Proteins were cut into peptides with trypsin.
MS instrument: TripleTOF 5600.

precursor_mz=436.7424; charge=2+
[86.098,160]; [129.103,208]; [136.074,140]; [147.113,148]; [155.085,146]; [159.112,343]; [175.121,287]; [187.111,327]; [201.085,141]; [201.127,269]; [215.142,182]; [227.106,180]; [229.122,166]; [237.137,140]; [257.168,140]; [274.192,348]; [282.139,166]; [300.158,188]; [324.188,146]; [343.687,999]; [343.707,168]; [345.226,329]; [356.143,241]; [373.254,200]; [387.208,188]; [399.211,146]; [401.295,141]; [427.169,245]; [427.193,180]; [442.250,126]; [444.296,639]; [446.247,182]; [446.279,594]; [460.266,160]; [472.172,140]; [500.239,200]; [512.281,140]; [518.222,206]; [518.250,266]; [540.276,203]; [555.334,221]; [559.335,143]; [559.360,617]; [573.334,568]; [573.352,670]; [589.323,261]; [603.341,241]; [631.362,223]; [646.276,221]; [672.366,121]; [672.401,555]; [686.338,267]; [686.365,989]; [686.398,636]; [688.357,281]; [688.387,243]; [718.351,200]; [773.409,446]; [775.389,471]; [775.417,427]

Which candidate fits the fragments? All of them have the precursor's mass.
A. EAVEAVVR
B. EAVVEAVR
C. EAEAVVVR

Candidate A.

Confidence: 0.99
Peak assignments: 175.121 -> y1 | 274.192 -> y2 | 373.254 -> y3 | 444.296 -> y4 | 573.334 -> y5 | 672.401 -> y6 | 201.085 -> b2 | 300.158 -> b3 | 500.239 -> b5 | 257.168 -> y2-NH3 | 555.334 -> y5-H2O | 282.139 -> b3-H2O